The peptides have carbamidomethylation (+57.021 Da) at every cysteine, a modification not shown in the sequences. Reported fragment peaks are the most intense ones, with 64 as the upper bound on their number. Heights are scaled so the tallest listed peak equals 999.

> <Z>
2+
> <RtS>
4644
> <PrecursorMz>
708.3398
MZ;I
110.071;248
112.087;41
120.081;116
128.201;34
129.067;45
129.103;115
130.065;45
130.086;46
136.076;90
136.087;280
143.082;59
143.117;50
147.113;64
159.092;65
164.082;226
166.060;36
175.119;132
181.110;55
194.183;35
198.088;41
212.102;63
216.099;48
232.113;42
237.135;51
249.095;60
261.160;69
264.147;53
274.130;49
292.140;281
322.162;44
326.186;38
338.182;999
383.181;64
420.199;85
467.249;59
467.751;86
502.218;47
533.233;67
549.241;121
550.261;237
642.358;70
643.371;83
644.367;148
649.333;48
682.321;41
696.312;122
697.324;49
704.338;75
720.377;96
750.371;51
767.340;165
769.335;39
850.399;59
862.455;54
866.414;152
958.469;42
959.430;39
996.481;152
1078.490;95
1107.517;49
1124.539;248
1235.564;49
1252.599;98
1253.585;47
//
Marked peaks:
110.071  imm(H)
112.087  imm(R-17)
120.081  imm(F)
136.076  imm(Y)
136.087  a1
164.082  b1
175.119  y1
264.147  a2
274.130  b2-18
292.140  b2
338.182  y2
420.199  b3
533.233  y4-17
549.241  b4
550.261  y4
649.333  y5
696.312  b5
767.340  b6
866.414  b7
996.481  y8
1078.490  b9
1107.517  y9-17
1124.539  y9
1235.564  y10-17
1252.599  y10
Assignment: [Delta:H(2)C(2)]-HQQEFAVPDYR
Assignment confidence: 0.85
Competing matches: nothing close
Modified residues: an acetaldehyde adduct on the N-terminus
Matched intensity: 65%
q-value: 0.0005
From protein: Nuclear receptor corepressor 1 (Ncor1, Q60974)
Location: 34-44
Taxon: Mus musculus

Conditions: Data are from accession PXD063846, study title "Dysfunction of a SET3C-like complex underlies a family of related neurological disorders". The sample was prepared from Mus musculus. Digestion of the proteins employed trypsin. These are HCD spectra.